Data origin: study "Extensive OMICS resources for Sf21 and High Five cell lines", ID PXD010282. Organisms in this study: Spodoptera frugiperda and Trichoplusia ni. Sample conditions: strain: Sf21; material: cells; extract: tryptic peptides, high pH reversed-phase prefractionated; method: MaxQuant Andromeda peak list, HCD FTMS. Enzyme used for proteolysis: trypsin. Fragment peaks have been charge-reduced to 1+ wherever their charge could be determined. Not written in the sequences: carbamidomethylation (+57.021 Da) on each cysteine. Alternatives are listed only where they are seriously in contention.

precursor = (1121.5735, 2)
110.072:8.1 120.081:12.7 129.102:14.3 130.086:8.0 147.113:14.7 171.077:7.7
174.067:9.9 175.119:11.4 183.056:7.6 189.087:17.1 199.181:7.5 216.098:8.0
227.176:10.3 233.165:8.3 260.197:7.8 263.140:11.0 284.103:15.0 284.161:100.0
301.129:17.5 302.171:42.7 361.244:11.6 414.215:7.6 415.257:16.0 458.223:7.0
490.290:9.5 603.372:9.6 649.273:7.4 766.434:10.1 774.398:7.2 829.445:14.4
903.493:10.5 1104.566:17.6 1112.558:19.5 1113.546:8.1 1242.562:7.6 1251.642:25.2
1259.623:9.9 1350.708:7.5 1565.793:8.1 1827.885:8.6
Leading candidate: STILFDNTVFSNHYIETLK (99%)
Theoretical neutral mass: 2241.1317 Da | Precursor mass error: +0.3 ppm | Intensity explained: 79% | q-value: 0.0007 | Observed mass: 2241.132 Da | Stretches of unproven order: S1-T2, F5-D6, N7-T8, S11-N12
Peak labels:
110.072:8.1 [H immonium] 120.081:12.7 [F immonium] 129.102:14.3 [y(1)-H2O] 130.086:8.0 [y(1)-NH3] 147.113:14.7 [y(1)] 171.077:7.7 [b(2)-H2O]
174.067:9.9 [unknown] 175.119:11.4 [unknown] 183.056:7.6 [unknown] 189.087:17.1 [b(2)] 199.181:7.5 [int. IL-CO] 216.098:8.0 [int. NT]
227.176:10.3 [int. IL] 233.165:8.3 [unknown] 260.197:7.8 [y(2)] 263.140:11.0 [unknown] 284.103:15.0 [unknown] 284.161:100.0 [b(3)-H2O]
301.129:17.5 [int. HY] 302.171:42.7 [b(3)] 361.244:11.6 [y(3)] 414.215:7.6 [int. HYI] 415.257:16.0 [b(4)] 458.223:7.0 [unknown]
490.290:9.5 [y(4)] 603.372:9.6 [y(5)] 649.273:7.4 [unknown] 766.434:10.1 [y(6)] 774.398:7.2 [y(13)-H2O++] 829.445:14.4 [unknown]
903.493:10.5 [y(7)] 1104.566:17.6 [y(9)] 1112.558:19.5 [precursor-H2O++] 1113.546:8.1 [unknown] 1242.562:7.6 [unknown] 1251.642:25.2 [y(10)]
1259.623:9.9 [unknown] 1350.708:7.5 [y(11)] 1565.793:8.1 [y(13)] 1827.885:8.6 [y(15)]